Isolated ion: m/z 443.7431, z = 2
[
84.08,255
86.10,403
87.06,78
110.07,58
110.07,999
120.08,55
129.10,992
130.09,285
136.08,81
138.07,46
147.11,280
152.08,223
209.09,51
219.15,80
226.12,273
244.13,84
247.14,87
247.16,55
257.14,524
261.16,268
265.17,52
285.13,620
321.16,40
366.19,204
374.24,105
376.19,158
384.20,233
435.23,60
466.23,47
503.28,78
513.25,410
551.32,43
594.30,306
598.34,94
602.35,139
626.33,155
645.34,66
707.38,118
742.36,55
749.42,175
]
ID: HFVEINK [99%]
Order not fixed by the main ion series: none
Explained peaks: [(147.11, "y1"), (261.16, "y2"), (374.24, "y3"), (503.28, "y4"), (602.35, "y5"), (749.42, "y6"), (285.13, "b2"), (384.20, "b3"), (513.25, "b4"), (626.33, "b5"), (129.10, "y1-H2O"), (130.09, "y1-NH3"), (244.13, "y2-NH3"), (366.19, "b3-H2O"), (257.14, "a2"), (598.34, "a5"), (435.23, "precursor-NH3++"), (219.15, "int. FV-CO"), (247.14, "int. FV"), (376.19, "int. FVE"), (84.08, "K-NH3 immonium"), (86.10, "L/I immonium"), (87.06, "N immonium"), (110.07, "H immonium"), (120.08, "F immonium")]

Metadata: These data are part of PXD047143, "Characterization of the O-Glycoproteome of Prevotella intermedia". Species: Prevotella intermedia ATCC 25611 = DSM 20706. Prevotella intermedia was fractionated into membrane, soluble, detergent-extracted inner membrane and outer membrane vesicle samples to characterise its O-glycoproteome. Some membrane and vesicle samples were partially deglycosylated with trifluoromethanesulfonic acid. Proteins were separated by SDS-PAGE into 12 gel segments, digested and analysed by LC-MS/MS. Experimental condition: strain: ATCC 25611. Digestion: trypsin. Source instrument: Orbitrap Fusion Lumos.